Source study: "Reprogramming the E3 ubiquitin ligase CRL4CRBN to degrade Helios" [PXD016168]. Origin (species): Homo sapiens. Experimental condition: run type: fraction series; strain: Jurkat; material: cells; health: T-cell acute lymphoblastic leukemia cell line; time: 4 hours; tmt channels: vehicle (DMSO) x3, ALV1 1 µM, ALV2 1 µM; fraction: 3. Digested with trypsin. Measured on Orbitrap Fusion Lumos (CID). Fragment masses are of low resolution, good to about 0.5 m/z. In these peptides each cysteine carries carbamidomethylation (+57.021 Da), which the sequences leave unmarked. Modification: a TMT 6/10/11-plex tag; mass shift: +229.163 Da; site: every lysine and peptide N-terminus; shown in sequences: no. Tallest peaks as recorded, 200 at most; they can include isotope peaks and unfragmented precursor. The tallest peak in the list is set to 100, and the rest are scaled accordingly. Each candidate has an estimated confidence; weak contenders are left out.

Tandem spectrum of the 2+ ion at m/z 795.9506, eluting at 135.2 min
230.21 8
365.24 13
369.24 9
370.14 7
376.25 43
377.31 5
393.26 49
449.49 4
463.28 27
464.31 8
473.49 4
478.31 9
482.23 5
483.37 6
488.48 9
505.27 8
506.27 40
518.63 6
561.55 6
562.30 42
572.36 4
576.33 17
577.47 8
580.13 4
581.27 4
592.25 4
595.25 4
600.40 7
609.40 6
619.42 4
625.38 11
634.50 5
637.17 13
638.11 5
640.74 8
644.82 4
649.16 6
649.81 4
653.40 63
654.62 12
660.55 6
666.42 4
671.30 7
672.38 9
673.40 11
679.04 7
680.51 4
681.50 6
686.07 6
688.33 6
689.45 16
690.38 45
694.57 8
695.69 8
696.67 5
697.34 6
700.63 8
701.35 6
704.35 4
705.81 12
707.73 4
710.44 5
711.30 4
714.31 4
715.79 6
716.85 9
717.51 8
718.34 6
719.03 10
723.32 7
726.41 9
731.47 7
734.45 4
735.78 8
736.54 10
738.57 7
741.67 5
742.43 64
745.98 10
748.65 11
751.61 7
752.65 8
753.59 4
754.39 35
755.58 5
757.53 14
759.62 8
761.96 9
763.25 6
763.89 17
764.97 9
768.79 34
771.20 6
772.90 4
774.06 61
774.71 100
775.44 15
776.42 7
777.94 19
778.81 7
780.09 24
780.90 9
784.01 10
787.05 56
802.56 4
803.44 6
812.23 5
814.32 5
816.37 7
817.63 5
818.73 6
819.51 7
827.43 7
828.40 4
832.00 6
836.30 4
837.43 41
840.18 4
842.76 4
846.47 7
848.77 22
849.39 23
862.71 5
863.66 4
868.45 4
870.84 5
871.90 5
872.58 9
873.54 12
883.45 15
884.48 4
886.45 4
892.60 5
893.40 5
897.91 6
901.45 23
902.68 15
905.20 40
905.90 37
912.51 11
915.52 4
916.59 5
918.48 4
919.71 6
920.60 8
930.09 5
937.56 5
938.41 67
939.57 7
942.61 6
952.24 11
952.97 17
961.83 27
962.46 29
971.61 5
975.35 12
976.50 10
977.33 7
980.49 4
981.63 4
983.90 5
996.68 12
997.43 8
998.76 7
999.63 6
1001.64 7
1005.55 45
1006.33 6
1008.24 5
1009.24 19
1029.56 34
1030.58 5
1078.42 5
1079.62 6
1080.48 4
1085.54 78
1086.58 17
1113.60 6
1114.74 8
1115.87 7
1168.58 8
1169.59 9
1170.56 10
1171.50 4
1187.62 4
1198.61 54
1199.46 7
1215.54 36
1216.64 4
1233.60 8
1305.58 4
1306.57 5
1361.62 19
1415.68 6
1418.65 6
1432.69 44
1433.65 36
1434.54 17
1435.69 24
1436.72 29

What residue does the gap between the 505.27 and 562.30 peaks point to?
A residue mass of 57.02, that of glycine (G), matches the observed gap of 57.03.

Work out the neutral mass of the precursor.
Computed: 1589.887 Da. Method: (m/z − 1.00728) × 2.

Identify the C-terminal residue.
K, lysine.

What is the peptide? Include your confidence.
1) YLFTFQGEK | 99%

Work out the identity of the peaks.
| m/z | ion |
|---|---|
| 365.24 | a1+ |
| 376.25 | y1+ |
| 377.31 | y1+ isotope |
| 393.26 | b1+ |
| 478.31 | a2+ |
| 505.27 | y2+ |
| 506.27 | b2+ |
| 562.30 | y3+ |
| 625.38 | a3+ |
| 653.40 | b3+ |
| 672.38 | y4-H2O+ |
| 690.38 | y4+ |
| 726.41 | a4+ |
| 754.39 | b4+ |
| 755.58 | b4+ isotope |
| 787.05 | precursor-H2O++ |
| 837.43 | y5+ |
| 883.45 | b5-H2O+ |
| 884.48 | b5-H2O+ isotope |
| 901.45 | b5+ |
| 938.41 | y6+ |
| 939.57 | y6+ isotope |
| 1029.56 | b6+ |
| 1030.58 | b6+ isotope |
| 1085.54 | y7+ |
| 1198.61 | y8+ |
| 1199.46 | y8+ isotope |
| 1215.54 | b8+ |
| 1216.64 | b8+ isotope |

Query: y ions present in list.
y1, y2, y3, y4, y5, y6, y7 and y8.